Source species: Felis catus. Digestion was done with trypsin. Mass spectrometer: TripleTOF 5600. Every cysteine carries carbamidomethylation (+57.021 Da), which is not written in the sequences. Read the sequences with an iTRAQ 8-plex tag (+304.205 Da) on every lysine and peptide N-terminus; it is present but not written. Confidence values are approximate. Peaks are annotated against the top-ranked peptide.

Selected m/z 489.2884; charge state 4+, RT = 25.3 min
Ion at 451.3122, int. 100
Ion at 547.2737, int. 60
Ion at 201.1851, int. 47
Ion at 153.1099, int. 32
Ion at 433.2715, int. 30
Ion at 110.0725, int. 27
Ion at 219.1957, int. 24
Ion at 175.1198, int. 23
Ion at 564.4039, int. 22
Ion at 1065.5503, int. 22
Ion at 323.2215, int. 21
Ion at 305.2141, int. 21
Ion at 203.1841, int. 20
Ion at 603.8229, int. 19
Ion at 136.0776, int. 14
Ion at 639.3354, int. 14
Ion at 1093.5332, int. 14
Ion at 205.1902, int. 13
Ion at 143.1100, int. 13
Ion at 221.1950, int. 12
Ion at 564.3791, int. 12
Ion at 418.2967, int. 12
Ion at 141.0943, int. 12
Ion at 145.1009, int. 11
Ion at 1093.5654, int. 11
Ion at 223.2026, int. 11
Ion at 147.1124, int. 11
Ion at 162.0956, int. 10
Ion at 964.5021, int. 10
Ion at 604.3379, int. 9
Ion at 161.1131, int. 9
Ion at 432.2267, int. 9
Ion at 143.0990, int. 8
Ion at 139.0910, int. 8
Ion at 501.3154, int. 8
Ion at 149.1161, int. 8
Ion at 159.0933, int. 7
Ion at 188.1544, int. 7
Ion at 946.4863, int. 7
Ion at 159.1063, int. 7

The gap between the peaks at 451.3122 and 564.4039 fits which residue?
The residue matching the gap of 113.0917 is leucine or isoleucine (L/I), residue mass 113.0841.

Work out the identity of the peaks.
451.3122 is y(1) | 547.2737 is b(7)^2 | 564.4039 is y(2) | 1065.5503 is a(7) | 305.2141 is intact tag | 603.8229 is b(8)^2 | 639.3354 is b(9)^2 | 1093.5332 is b(7) | 964.5021 is b(6) | 432.2267 is b(5)^2 | 501.3154 is b(2)-NH3 | 946.4863 is b(6)-H2O

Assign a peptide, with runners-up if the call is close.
{"GRESETELALLK": "99%"}